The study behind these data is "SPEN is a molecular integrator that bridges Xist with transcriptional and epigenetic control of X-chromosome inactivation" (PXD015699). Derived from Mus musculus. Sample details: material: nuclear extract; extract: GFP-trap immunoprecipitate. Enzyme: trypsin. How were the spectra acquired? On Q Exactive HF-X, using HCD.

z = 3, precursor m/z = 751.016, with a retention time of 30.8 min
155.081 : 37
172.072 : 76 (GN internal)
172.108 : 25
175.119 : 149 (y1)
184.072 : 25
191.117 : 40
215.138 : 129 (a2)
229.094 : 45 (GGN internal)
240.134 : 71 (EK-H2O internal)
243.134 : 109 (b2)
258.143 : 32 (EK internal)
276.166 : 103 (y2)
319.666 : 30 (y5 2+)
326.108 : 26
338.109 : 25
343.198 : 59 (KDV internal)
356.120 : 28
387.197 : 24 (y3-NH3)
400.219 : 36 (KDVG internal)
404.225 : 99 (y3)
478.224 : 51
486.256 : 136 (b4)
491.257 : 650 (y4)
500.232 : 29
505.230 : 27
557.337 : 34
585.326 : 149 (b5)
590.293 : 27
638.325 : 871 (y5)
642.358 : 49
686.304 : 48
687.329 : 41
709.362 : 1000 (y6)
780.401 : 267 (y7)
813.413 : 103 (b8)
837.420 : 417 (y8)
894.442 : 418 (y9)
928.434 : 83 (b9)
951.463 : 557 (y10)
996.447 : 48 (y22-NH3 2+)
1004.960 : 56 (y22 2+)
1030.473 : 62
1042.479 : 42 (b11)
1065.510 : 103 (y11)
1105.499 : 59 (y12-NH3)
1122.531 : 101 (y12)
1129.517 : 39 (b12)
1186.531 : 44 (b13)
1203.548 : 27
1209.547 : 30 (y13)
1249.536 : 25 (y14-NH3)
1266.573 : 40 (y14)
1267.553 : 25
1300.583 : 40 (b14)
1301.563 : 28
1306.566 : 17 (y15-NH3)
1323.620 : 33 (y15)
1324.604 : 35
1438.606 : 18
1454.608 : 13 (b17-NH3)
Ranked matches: {"IEKDVGGNN[Deamidated]GGSGNGGGAAFSQTR": "98%"}
PTMs: deamidation on N9; Intensity explained: 90%; Bonds covered: 19 of 23; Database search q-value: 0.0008; Protein: Transcription factor Sp1 (Sp1, O89090); Location: 17-40